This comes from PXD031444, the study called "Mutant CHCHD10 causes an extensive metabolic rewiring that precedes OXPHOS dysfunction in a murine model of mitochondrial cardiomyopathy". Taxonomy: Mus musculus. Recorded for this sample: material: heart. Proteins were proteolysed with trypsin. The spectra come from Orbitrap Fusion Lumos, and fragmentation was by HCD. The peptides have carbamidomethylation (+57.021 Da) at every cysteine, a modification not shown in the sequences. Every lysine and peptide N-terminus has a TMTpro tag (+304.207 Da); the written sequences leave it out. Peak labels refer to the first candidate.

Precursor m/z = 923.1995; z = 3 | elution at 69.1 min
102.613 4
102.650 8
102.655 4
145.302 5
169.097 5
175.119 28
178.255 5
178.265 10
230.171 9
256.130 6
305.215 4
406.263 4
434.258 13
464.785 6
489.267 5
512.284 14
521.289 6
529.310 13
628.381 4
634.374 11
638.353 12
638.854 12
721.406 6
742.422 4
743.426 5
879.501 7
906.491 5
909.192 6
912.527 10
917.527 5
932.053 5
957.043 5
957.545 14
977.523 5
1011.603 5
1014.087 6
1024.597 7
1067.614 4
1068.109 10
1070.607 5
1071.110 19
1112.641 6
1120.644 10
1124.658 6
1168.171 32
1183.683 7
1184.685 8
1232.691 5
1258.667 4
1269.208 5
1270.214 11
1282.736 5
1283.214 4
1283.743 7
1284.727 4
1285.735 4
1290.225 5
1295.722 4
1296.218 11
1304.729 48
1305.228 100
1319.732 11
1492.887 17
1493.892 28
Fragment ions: 175.12 is y1 +R, 529.31 is y5, 628.38 is y6 +V, 742.42 is y7 +N, 912.53 is y9 +GL, 1011.60 is y10 +V, 1112.64 is y11 +T, 1183.68 is y12 +A, 1492.89 is y15 +PLV, 1067.61 is y22++, 434.26 is b1 +E, 521.29 is b2 +S, 634.37 is b3 +L, 721.41 is b4 +S, 906.49 is b6 +GQ, 977.52 is b7 +A, 638.35 is b10++ +AAR, 743.43 is b12++ +PL, 957.04 is b17++, 1070.61 is b19++ +LN, 512.28 is y5-NH3, 1258.67 is b10-NH3, 406.26 is a1, 917.53 is prec-NH3+++, 256.13 is internal-PAS, 305.22 is tag ion, 638.85 is b10++ isotope, 1068.11 is y22++ isotope, 1184.69 is y12 isotope, 1493.89 is y15 isotope
Ranked matches:
  ESLSGQAAARPLVATVGLNVPASVR (confident, 99%)
Mods: only the fixed ones
Monoisotopic mass: 2766.5677 Da
Precursor error: +3.3 ppm
Intensity explained: 41%
Taxon: Mus musculus
Residues the ladder does not order: G5-Q6, A8-R10, P11-L12, P21-V24